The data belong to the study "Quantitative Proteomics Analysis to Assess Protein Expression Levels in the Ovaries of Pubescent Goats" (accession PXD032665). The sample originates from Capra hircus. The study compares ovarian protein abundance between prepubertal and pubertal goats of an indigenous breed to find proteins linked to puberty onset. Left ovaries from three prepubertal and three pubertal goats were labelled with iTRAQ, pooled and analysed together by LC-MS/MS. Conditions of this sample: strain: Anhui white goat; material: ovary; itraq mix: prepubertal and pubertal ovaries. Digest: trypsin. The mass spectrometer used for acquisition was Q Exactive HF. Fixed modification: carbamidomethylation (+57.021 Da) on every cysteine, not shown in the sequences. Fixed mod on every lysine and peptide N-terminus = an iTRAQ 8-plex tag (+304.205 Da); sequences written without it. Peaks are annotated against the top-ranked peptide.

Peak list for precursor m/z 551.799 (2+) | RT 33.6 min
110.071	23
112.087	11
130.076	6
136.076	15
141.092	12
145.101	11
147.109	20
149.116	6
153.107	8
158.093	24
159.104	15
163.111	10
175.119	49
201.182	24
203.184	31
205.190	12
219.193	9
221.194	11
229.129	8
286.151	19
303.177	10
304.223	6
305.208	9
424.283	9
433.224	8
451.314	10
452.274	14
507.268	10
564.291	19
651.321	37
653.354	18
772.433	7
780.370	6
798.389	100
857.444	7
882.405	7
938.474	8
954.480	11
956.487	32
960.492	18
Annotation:
mz,ion
175.119,y(1)
303.177,y(3)
507.268,y(5)
564.291,y(6)
651.321,y(7)
653.354,b(4)
857.444,b(6)
158.093,y(1)-NH3
229.129,y(2)-NH3
286.151,y(3)-NH3
433.224,y(4)-NH3
424.283,a(1)
112.087,Imm-R-NH3
Sequence: FSGGFGAR (confidence 0.99)
Mods: only the fixed ones
Chemical formula: C43[13C]7H75N14[15N]O13
Calculated monoisotopic mass: 1101.5874 Da
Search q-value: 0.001
Order not fixed by the main ion series: none